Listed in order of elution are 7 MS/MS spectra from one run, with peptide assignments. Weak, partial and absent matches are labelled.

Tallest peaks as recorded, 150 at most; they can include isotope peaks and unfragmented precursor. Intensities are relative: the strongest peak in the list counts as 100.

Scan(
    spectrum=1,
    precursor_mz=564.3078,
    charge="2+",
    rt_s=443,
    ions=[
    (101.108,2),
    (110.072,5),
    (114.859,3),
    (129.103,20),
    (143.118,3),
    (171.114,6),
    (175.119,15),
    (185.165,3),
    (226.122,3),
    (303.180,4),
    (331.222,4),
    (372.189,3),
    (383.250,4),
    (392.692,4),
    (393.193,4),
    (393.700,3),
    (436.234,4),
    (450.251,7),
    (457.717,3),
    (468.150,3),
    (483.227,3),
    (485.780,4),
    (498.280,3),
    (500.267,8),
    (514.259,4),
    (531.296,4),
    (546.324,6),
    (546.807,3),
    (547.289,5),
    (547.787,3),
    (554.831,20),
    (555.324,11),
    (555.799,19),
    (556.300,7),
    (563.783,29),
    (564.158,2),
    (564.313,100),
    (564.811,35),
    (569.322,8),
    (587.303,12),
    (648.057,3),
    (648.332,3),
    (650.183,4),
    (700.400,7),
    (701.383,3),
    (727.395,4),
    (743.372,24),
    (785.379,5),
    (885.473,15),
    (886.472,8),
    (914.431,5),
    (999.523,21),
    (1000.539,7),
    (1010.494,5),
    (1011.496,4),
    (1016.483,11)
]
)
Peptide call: KNGQLHFQR, 90%
Source protein: Twitching motility protein PilT (C3Y92_07015, A0A4P6HKH2)
Assigned peaks:
175.119  y1 +R
303.180  y2 +Q
450.251  y3 +F
587.303  y4 +H
700.400  y5 +L
885.473  y7 +GQ
999.523  y8 +N
500.267  y8^2+
226.122  b2-NH3
101.108  a1
555.799  p-NH3^2+
564.313  p^2+
436.234  internal GQLH
110.072  imm H
556.300  p-NH3^2+ 13C
564.811  p^2+ 13C
886.472  y7 13C

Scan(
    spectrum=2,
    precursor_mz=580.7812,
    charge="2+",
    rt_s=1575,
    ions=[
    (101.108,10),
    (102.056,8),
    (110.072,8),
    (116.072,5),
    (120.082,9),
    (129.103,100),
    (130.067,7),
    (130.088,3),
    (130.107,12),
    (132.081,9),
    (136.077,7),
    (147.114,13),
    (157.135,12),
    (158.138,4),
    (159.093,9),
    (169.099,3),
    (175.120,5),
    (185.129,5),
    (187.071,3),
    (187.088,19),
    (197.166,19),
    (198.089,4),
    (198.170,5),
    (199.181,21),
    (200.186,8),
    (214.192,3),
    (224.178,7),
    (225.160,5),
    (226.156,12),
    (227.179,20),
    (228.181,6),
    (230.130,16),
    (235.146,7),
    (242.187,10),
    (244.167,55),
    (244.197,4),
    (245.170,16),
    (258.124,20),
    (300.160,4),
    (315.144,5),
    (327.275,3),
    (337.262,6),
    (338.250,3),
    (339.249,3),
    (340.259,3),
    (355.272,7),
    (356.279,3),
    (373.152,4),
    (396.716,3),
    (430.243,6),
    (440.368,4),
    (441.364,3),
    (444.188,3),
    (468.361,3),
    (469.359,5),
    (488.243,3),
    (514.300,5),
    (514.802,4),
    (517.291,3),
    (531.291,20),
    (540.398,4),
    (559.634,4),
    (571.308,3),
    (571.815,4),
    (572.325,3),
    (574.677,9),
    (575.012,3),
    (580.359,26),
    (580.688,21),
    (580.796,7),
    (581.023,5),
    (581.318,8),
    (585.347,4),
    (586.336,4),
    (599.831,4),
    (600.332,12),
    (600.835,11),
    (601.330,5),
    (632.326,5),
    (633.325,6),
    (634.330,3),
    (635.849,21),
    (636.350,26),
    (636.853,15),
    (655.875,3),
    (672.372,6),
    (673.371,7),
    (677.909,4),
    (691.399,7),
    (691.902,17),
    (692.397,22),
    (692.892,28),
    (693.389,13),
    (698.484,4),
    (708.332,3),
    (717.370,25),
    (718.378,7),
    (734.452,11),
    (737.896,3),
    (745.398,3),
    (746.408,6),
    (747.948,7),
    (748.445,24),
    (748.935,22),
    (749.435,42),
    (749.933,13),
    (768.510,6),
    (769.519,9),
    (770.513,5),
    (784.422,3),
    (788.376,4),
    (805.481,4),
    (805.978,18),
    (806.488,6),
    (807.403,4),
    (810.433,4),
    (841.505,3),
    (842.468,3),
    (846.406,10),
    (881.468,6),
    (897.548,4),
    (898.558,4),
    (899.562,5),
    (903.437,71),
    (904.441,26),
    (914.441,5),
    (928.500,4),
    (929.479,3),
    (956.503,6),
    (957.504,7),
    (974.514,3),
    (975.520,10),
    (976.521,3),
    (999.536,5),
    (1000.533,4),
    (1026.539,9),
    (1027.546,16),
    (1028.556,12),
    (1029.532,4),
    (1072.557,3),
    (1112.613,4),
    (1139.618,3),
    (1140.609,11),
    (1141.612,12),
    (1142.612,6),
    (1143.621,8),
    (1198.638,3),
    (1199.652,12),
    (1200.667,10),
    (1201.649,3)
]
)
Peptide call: AWGEWTASRP, 99%
Source protein: Methylenetetrahydrofolate--tRNA-(uracil-5-)-methyltransferase TrmFO (trmFO, A0A4P6HJ63)
Assigned peaks:
116.072  y1 +P
430.243  y4 +ASR
531.291  y5 +T
717.370  y6 +W
846.406  y7 +E
903.437  y8 +G
258.124  b2 +AW
315.144  b3 +G
444.188  b4 +E
230.130  a2
102.056  imm E
159.093  imm W
718.378  y6 13C
904.441  y8 13C

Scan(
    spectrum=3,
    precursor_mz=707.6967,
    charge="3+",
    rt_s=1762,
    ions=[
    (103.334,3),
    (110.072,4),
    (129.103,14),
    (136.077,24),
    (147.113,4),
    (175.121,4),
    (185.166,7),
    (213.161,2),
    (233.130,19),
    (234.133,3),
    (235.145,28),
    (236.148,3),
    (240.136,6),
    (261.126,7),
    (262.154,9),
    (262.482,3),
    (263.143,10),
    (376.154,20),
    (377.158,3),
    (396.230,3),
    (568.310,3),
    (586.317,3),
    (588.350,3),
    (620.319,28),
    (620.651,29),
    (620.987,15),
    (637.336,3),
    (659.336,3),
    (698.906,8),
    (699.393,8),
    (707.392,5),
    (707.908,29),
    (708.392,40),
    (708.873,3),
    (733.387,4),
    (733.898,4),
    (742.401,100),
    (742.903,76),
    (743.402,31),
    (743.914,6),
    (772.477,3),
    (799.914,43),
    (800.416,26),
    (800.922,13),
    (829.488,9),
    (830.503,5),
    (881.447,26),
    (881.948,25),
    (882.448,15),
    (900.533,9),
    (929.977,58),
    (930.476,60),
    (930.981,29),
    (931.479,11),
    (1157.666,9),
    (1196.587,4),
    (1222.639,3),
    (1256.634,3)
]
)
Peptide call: VYPYDPINAIGLREEESR, 90%
Source protein: 3-beta hydroxysteroid dehydrogenase (C3Y92_03595, A0A4P6HIW9)
Assigned peaks:
175.121  y1 +R
262.154  y2 +S
637.336  y11^2+
742.401  y13^2+ +PI
799.914  y14^2+ +D
881.447  y15^2+ +Y
929.977  y16^2+ +P
620.319  y16^3+
263.143  b2 +VY
1256.634  y11-NH3
733.387  y13-H2O^2+
733.898  y13-NH3^2+
235.145  a2
233.130  internal YP-CO
261.126  internal YP
376.154  internal PYD
396.230  internal PINA
136.077  imm Y
234.133  internal YP-CO 13C
236.148  a2 13C
377.158  internal PYD 13C
620.651  y16^3+ 13C
620.987  y16^3+ 13C2
742.903  y13^2+ 13C
743.402  y13^2+ 13C2
800.416  y14^2+ 13C
800.922  y14^2+ 13C2
881.948  y15^2+ 13C
882.448  y15^2+ 13C2
930.476  y16^2+ 13C
930.981  y16^2+ 13C2
931.479  y16^2+ 13C3

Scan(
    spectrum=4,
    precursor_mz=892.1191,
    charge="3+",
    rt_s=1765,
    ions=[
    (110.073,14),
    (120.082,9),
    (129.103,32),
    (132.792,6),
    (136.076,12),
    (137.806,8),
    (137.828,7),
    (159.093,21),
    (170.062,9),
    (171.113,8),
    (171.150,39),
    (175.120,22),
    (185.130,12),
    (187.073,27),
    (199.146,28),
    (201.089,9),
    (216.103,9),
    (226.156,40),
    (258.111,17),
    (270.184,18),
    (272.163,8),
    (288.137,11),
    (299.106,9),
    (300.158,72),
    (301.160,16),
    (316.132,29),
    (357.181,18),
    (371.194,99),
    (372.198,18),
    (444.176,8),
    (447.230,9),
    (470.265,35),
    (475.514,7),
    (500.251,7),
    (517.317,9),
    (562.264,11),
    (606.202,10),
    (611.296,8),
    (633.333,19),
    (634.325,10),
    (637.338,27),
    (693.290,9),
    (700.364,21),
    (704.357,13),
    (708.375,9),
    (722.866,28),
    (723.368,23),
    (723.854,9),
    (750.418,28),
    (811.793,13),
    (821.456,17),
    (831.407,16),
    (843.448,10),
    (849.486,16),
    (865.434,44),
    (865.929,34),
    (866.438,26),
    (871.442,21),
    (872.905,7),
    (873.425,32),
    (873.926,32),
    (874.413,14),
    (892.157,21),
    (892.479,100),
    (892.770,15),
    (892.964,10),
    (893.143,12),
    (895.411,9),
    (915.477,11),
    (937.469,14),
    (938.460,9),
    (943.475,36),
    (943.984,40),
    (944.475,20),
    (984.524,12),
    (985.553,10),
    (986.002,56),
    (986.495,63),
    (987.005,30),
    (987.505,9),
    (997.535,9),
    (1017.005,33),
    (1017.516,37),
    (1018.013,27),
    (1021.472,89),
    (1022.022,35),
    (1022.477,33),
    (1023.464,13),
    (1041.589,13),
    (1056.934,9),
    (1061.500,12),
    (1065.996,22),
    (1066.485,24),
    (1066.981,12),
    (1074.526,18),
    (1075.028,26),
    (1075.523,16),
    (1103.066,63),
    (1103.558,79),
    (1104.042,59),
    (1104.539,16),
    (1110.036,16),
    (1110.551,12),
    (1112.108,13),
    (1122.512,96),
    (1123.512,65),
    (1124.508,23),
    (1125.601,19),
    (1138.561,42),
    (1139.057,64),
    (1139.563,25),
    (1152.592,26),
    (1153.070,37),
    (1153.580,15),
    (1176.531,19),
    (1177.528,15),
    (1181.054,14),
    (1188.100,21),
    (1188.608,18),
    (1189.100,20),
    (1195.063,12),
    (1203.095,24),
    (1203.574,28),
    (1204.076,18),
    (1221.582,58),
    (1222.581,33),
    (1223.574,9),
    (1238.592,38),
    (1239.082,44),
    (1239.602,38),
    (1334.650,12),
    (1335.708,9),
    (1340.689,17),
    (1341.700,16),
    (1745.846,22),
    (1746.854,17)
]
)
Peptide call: VVAEGADFGVGLDGDADRIGVVDNTGR, 90%
Source protein: Phosphomannomutase (C3Y92_12555, A0A4P6HLJ6)
Assigned peaks:
175.120  y1 +R
447.230  y4 +NTG
562.264  y5 +D
722.866  y14^2+
865.434  y17^2+ +GLD
943.475  y19^2+ +GV
1017.005  y20^2+ +F
1074.526  y21^2+ +D
1110.036  y22^2+ +A
1138.561  y23^2+ +G
1203.095  y24^2+ +E
1238.592  y25^2+ +A
199.146  b2 +VV
270.184  b3 +A
872.905  b18^2+
1065.996  y21-NH3^2+
171.150  a2
120.082  imm F
723.368  y14^2+ 13C
865.929  y17^2+ 13C
866.438  y17^2+ 13C2
943.984  y19^2+ 13C
1017.516  y20^2+ 13C
1018.013  y20^2+ 13C2
1075.028  y21^2+ 13C
1075.523  y21^2+ 13C2
1139.057  y23^2+ 13C
1139.563  y23^2+ 13C2
Apparently also in the isolation window: WEIDPSHAYNDGIDETMSIDHTK (3+, m/z 892.07): b2 316.132, y4 500.251, y6 700.364, y7 831.407, y9 1061.500, y10 1176.531

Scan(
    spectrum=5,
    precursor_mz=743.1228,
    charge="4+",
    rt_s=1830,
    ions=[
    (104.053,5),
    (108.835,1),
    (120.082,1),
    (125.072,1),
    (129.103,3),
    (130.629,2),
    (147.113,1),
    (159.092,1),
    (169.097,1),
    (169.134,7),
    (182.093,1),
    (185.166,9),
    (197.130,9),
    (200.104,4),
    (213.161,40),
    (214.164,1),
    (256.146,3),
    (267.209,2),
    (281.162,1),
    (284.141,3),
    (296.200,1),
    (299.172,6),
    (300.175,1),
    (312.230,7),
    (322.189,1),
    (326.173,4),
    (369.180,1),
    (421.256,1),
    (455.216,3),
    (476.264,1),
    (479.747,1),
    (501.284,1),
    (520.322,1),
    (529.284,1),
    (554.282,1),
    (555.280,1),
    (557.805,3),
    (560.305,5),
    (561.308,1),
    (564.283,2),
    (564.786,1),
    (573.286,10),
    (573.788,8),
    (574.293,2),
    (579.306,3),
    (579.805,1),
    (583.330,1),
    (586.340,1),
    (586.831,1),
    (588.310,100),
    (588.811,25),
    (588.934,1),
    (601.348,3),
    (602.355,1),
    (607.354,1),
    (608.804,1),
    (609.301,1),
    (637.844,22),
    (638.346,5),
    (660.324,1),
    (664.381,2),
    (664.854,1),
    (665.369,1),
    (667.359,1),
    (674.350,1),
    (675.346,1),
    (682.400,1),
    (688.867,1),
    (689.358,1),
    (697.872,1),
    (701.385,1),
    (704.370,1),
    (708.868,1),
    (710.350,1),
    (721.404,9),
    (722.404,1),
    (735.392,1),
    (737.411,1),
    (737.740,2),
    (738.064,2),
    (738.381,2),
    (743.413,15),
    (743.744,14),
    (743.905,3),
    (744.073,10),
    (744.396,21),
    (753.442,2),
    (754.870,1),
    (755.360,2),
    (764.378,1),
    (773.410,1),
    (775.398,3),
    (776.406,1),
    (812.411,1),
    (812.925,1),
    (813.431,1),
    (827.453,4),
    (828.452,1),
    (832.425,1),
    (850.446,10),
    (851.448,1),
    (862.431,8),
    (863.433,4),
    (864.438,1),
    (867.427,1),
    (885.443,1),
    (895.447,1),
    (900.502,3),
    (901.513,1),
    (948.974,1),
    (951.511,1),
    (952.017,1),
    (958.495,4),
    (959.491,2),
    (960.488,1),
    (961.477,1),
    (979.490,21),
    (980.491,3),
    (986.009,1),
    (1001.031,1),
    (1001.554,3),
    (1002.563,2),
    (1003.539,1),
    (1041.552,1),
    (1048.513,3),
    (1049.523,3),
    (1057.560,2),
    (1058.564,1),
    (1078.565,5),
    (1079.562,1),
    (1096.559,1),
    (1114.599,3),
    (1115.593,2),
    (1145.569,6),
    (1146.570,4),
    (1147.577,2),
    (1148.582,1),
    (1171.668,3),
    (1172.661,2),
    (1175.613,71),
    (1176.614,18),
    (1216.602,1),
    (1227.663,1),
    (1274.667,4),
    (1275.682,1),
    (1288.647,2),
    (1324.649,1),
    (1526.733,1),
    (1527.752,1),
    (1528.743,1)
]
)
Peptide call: QAVPAAEAANELKTPMMAPWSTNPNTTK, 90%
Source protein: Branched-chain amino acid ABC transporter substrate-binding protein (C3Y92_15025, A0A4P6HST2)
Assigned peaks:
147.113  y1 +K
560.305  y5
674.350  y6 +N
775.398  y7 +T
862.431  y8 +S
1048.513  y9 +W
1145.569  y10 +P
573.286  y10^2+
1216.602  y11 +A
608.804  y11^2+
200.104  b2 +QA
299.172  b3 +V
738.381  b8
697.872  b14^2+
961.477  b19^2+
129.103  y1-H2O
564.283  y10-H2O^2+
182.093  b2-H2O
281.162  b3-H2O
688.867  b14-H2O^2+
689.358  b14-NH3^2+
104.053  imm M
159.092  imm W
300.175  b3 13C
561.308  y5 13C
564.786  y10-H2O^2+ 13C
573.788  y10^2+ 13C
574.293  y10^2+ 13C2
609.301  y11^2+ 13C
776.406  y7 13C
863.433  y8 13C
864.438  y8 13C2
1049.523  y9 13C
1146.570  y10 13C
1147.577  y10 13C2
1148.582  y10 13C3
Apparently also in the isolation window: RSMILPEMVGLTFAVHNGKK (3+, m/z 743.41): y5 583.330, b5 601.348, y6 682.400, y7 753.442, b7 827.453, b8 958.495, y9 1001.554, b9 1057.560, y11 1171.668, b11 1227.663

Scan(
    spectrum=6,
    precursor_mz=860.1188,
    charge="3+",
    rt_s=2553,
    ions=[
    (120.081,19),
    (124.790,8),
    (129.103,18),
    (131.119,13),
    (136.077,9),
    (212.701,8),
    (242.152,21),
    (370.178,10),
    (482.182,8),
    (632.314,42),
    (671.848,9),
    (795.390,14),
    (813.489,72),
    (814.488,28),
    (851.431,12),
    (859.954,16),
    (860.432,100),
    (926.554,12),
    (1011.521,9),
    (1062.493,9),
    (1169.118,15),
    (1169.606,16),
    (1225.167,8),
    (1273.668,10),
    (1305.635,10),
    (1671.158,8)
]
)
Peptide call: LQSGDDGLKMFIMSEIPSNAILAK, 60%
Assigned peaks:
813.489  y8
926.554  y9 +I
1273.668  y12 +MSE
1169.118  y22^2+
242.152  b2 +LQ
1305.635  b12
129.103  y1-H2O
120.081  imm F
814.488  y8 13C

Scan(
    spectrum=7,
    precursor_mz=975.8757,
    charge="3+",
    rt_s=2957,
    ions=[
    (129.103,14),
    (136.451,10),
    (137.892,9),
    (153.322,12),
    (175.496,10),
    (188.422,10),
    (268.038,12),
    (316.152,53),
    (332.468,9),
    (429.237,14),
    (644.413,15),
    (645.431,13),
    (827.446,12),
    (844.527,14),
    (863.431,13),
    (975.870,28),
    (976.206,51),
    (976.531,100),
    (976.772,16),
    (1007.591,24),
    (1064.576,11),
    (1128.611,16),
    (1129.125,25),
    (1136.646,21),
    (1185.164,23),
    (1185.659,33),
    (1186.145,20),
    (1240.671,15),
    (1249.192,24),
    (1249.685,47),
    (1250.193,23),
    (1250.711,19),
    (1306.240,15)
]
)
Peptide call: SDLIQIEEELKKSYLEYSLSVIIGR, 90%
Source protein: DNA gyrase subunit A (gyrA, A0A4P6HF42)
Assigned peaks:
644.413  y6
844.527  y8 +SL
1007.591  y9 +Y
1136.646  y10 +E
1128.611  y19^2+
1185.164  y20^2+ +I
1249.192  y21^2+ +Q
316.152  b3 +SDL
429.237  b4 +I
1240.671  y21-NH3^2+
975.870  p^3+
976.206  p^3+ 13C
1185.659  y20^2+ 13C
1249.685  y21^2+ 13C
1250.193  y21^2+ 13C2

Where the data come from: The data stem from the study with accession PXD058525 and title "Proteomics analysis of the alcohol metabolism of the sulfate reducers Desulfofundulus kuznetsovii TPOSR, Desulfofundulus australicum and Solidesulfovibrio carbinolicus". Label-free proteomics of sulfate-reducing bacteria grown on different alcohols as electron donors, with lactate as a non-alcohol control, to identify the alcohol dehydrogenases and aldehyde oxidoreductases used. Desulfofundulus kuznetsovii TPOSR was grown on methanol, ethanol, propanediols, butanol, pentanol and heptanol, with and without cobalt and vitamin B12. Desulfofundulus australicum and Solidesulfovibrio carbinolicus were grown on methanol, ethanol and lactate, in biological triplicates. The protease used was trypsin. Instrument: Orbitrap Exploris 480, HCD.